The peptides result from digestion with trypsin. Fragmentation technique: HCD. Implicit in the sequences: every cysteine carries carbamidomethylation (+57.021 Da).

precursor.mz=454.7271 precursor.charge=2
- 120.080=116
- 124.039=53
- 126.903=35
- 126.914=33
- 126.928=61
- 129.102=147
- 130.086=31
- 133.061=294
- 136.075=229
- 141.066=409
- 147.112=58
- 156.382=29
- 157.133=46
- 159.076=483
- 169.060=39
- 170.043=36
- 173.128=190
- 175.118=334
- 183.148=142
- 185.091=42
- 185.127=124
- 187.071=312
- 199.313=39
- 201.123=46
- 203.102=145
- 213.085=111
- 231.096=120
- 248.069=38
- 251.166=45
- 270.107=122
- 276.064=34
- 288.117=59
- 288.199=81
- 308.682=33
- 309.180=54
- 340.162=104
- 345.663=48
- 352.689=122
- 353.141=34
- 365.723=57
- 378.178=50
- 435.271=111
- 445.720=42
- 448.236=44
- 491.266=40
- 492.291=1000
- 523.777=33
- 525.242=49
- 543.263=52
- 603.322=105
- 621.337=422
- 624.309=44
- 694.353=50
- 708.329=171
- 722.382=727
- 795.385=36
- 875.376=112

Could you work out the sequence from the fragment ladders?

Since the precursor at m/z 454.7271 has charge 2+, its neutral mass is 907.440 Da.

In the y series, reading runs from the C-terminus and begins at water plus a proton (19.018):
y1 175.118: +156.100 = R
y2 288.199: +113.081 = L/I
y3 435.271: +147.072 = F
y4 492.291: +57.020 = G
y5 621.337: +129.046 = E
y6 722.382: +101.045 = T
Interval from the last y ion to the full peptide (MH+): 186.06 = possibly W, or A + D, or E + G (order not shown)

b series, read from the N-terminus, beginning at a proton (1.007):
b? 187.071: +186.064 = possibly W, or A + D, or E + G (order not shown)
b? 288.117: +101.046 = T

The steps fix [186.064 Da]TEGFLR, where a mass stands for residues that they leave open. Read L as L or I.

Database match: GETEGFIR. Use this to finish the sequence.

The gap of 186.064 is GE, calculated 186.064.
Whole peptide: calculated 907.440 Da, measured 907.440.

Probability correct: 99%
Matched peaks:
120.08: imm(F)
159.08: a2
169.06: b2-H2O
175.12: y1
187.07: b2
203.10: int. ET-CO
213.09: int. ET-H2O
231.10: int. ET
270.11: b3-H2O
288.12: b3
288.20: y2
352.69: y6-H2O²⁺
435.27: y3
445.72: parent-H2O²⁺
492.29: y4
603.32: y5-H2O
621.34: y5
722.38: y6